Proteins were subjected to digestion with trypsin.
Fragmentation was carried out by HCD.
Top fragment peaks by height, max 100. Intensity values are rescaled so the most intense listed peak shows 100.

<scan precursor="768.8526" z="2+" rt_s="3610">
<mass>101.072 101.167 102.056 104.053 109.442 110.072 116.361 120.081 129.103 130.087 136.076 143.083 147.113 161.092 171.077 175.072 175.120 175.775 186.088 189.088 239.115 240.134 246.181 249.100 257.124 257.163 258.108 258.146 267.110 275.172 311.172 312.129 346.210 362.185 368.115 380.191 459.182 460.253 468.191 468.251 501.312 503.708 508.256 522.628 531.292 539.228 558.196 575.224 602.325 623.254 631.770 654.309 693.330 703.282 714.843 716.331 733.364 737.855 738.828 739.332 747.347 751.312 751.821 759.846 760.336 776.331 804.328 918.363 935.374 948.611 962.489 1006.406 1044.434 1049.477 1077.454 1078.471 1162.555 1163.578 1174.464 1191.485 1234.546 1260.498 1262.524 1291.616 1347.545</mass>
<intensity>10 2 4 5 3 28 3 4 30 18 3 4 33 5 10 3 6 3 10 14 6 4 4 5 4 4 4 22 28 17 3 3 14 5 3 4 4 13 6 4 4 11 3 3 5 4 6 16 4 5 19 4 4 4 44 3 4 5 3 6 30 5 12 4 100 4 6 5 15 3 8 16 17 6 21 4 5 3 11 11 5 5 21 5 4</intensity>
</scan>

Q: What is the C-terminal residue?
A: K, that is, lysine.

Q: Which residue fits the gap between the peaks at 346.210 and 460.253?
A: For a gap of 114.043, the match is asparagine (N), with residue mass 114.043.

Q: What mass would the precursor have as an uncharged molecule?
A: In daltons, 1535.691, from (m/z − 1.00728) × 2.

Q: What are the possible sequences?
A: [+43.0058]-REMDQTMAANAQK
Estimated probability: 99%

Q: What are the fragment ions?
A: 101.072 = imm Q, 102.056 = imm E, 104.053 = imm M, 129.103 = y1-H2O, 130.087 = y1-NH3, 143.083 = internal-AA, 147.113 = y1, 186.088 = internal-AN, 257.124 = internal-AAN, 257.163 = y2-H2O, 258.146 = y2-NH3, 275.172 = y2, 312.129 = b2-NH3, 346.210 = y3, 459.182 = b7-H2O++, 460.253 = y4, 468.191 = b7++, 503.708 = b8++, 531.292 = y5, 539.228 = b9++, 558.196 = b4-NH3, 575.224 = b4, 602.325 = y6, 623.254 = b11-NH3++, 631.770 = b11++, 703.282 = b5, 716.331 = y7-NH3, 733.364 = y7, 759.846 = precursor-H2O++, 760.336 = precursor-NH3++, 804.328 = b6, 935.374 = b7, 962.489 = y9, 1006.406 = b8, 1077.454 = b9, 1174.464 = b10-NH3, 1191.485 = b10, 1262.524 = b11